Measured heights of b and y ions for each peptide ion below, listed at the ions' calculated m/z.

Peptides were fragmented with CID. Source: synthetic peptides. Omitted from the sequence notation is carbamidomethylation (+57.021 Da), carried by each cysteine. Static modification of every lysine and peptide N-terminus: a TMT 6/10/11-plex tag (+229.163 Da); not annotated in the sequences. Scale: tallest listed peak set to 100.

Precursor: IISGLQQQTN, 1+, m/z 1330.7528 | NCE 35
(456.338 16) b2
(543.370 17) b3
(600.392 20) b4
(618.284 1) y5
(713.476 37) b5
(788.390 4) y7
(841.534 65) b6
(875.422 6) y8
(969.593 67) b7
(988.506 10) y9
(1097.652 100) b8
(1198.699 94) b9

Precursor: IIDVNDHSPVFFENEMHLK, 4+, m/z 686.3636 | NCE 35
(313.713 6) y3(2+)
(343.254 2) b1
(376.276 18) y1
(377.201 3) y7(3+)
(379.233 4) y4(2+)
(456.338 1) b2
(489.360 20) y2
(500.776 6) y6(2+)
(518.785 22) b7(2+)
(540.620 2) y11(3+)
(562.301 31) b8(2+)
(565.297 1) y7(2+)
(571.365 26) b3
(615.317 8) y13(3+)
(626.419 15) y3
(638.831 3) y8(2+)
(653.659 3) y14(3+)
(660.361 3) b10(2+)
(670.434 4) b4
(712.366 14) y9(2+)
(724.696 29) y16(3+)
(733.896 3) b11(2+)
(752.031 16) b17(3+)
(757.459 5) y4
(761.900 4) y10(2+)
(763.039 2) y17(3+)
(784.477 7) b5
(789.726 6) b18(3+)
(800.733 1) y18(3+)
(807.430 4) b12(2+)
(810.426 100) y11(2+)
(853.942 30) y12(2+)
(871.951 10) b13(2+)
(886.502 2) y5
(899.504 22) b6
(922.472 3) y13(2+)
(928.973 4) b14(2+)
(979.985 2) y14(2+)
(993.494 16) b15(2+)
(1000.545 2) y6
(1036.562 3) b7
(1059.014 8) b16(2+)
(1123.594 2) b8
(1129.587 1) y7

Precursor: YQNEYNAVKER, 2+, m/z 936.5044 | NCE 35
(393.234 28) b1
(473.288 8) y6(2+)
(521.292 34) b2
(619.341 14) y8(2+)
(635.335 32) b3
(661.419 34) y3
(676.362 10) y9(2+)
(740.391 10) y10(2+)
(760.488 22) y4
(764.378 66) b4
(784.927 46) b9(2+)
(831.525 26) y5
(849.449 100) b10(2+)
(927.441 42) b5
(945.568 22) y6
(1041.484 28) b6
(1108.631 86) y7
(1112.521 18) b7
(1211.589 28) b8
(1237.674 70) y8
(1351.717 36) y9
(1479.775 28) y10
(1568.847 10) b9
(1697.890 42) b10

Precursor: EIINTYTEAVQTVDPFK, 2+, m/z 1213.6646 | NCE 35
(359.213 2) b1
(376.276 9) y1
(472.297 9) b2
(523.344 5) y2
(585.381 7) b3
(620.397 100) y3
(699.424 6) b4
(735.424 12) y4
(800.472 7) b5
(834.492 4) y5
(935.540 14) y6
(963.535 8) b6
(978.020 1) y15(2+)
(1063.599 6) y7
(1064.583 12) b7
(1162.667 7) y8
(1193.625 7) b8
(1233.704 5) y9
(1264.662 17) b9
(1362.747 6) y10
(1363.731 23) b10
(1463.794 7) y11
(1491.789 11) b11
(1592.837 2) b12
(1626.858 4) y12
(1691.905 3) b13
(1727.905 1) y13
(1806.932 49) b14
(1841.948 2) y14
(1955.032 4) y15

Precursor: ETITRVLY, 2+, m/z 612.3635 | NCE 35
(182.081 2) y1
(295.165 7) y2
(359.213 25) b1
(394.234 9) y3
(415.750 99) b5(2+)
(433.261 1) y7(2+)
(460.260 14) b2
(465.285 53) b6(2+)
(521.827 100) b7(2+)
(550.335 5) y4
(573.345 43) b3
(651.382 10) y5
(674.392 15) b4
(764.466 12) y6
(830.493 4) b5
(865.514 46) y7
(929.562 2) b6
(1042.646 2) b7

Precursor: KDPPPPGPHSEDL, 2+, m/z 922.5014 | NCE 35
(587.428 3) b1
(691.403 2) b9(2+)
(697.315 1) y6
(702.455 100) b2
(734.919 2) b10(2+)
(754.337 1) y7
(799.508 4) b3
(851.389 3) y8
(856.954 14) b12(2+)
(896.561 4) b4
(948.442 14) y9
(993.613 1) b5
(1045.495 3) y10
(1142.548 71) y11
(1147.688 2) b7

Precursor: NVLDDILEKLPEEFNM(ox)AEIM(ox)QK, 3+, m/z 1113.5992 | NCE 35
(443.282 12) b2
(671.393 41) b4
(749.948 35) b9(2+)
(764.454 6) y4
(786.419 29) b5
(806.490 100) b10(2+)
(864.413 12) y12(2+)
(919.537 18) b12(2+)
(964.534 6) y6
(984.059 24) b13(2+)
(1012.588 12) b7
(1057.593 12) b14(2+)
(1141.630 18) b8
(1164.105 6) y15(2+)
(1188.132 6) b16(2+)
(1223.651 12) b17(2+)
(1277.189 29) y17(2+)
(1288.172 12) b18(2+)
(1334.703 35) y18(2+)
(1344.714 18) b19(2+)
(1372.680 6) y9
(1448.758 12) y20(2+)
(1482.261 6) b21(2+)
(1498.888 12) b9
(1611.972 18) b10
(1727.818 24) y12